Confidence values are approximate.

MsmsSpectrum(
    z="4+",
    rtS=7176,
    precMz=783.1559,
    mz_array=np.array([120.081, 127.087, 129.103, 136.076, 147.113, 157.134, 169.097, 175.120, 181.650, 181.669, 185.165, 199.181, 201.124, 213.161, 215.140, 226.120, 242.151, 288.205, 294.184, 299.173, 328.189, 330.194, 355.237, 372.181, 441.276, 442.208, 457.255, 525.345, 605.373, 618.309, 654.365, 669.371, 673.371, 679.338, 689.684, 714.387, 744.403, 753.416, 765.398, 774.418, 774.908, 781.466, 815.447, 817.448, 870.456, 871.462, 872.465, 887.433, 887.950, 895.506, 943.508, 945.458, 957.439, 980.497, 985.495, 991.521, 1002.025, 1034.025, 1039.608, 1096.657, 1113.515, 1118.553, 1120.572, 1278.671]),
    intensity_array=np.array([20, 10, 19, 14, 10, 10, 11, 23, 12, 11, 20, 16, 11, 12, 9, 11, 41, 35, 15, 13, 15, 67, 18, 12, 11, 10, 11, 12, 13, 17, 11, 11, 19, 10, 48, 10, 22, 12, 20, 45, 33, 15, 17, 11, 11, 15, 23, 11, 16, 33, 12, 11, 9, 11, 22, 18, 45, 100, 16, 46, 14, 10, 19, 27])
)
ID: LQIVAGQANPAPPVGPALGQHGVNIM[Oxidation]EFC[Carbamidomethyl]K
Est. probability: 0.90
Also possible: none found
Formula: C138H221N39O40S2 | Backbone bonds with an ion: 11 of 29 | Source protein: Large ribosomal subunit protein uL11 (rplK, P9WHE5) | Protein's organism: Mycobacterium tuberculosis
What each peak is:
120.081  Imm-F
129.103  y1-H2O
147.113  y1
226.120  internal GPA
242.151  b2
294.184  internal PPV
299.173  internal LGQ
355.237  b3
525.345  b5
689.684  y19 3+
781.466  b8
887.433  y16 2+
895.506  b9
957.439  y7
985.495  y18 2+
1002.025  y19-CH4SO 2+
1034.025  y19 2+
1113.515  y9

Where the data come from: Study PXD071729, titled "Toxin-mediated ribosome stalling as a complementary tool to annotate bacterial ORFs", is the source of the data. Taxonomy: Mycobacterium tuberculosis H37Rv. The peptides result from digestion with trypsin. The mass spectrometer was Orbitrap Eclipse.